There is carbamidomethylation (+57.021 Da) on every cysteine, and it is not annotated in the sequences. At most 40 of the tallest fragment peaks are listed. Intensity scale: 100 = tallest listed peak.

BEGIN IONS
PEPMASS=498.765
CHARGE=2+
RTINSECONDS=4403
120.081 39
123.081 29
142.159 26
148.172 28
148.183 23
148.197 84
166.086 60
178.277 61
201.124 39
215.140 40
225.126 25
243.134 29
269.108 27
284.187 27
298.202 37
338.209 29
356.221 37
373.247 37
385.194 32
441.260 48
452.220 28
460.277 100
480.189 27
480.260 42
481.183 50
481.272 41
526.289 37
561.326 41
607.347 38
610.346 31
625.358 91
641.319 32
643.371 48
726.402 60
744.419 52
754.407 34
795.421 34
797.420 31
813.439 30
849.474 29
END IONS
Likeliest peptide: EIISTVTSF
ID confidence: confident
Mods: none; Molecular formula: C45H73N9O16; Theoretical neutral mass: 995.5175 Da; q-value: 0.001; Source protein: Midasin (MDN1, Q9NU22); Location: 1625-1633; Observed mass: 995.515 Da
Peak assignments: c4 460.277, b6-H2O 625.358, b7-H2O 726.402, y1 166.086, b7 744.419, b6 643.371, c5 561.326, a2 215.140, immonium F 120.081, IS internal 201.124, c3 373.247, b3 356.221, b5-H2O 526.289, y7 754.407, y6 641.319, b8-H2O 813.439, b2 243.134, y8-H2O 849.474, b3-H2O 338.209, b2-H2O 225.126

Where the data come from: The specimen is from Homo sapiens. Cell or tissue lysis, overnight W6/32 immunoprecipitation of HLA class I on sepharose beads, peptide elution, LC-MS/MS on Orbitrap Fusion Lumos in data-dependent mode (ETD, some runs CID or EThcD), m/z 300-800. Protease digestion: not performed. The instrument in this experiment was Orbitrap Fusion Lumos; ions were fragmented by EThcD.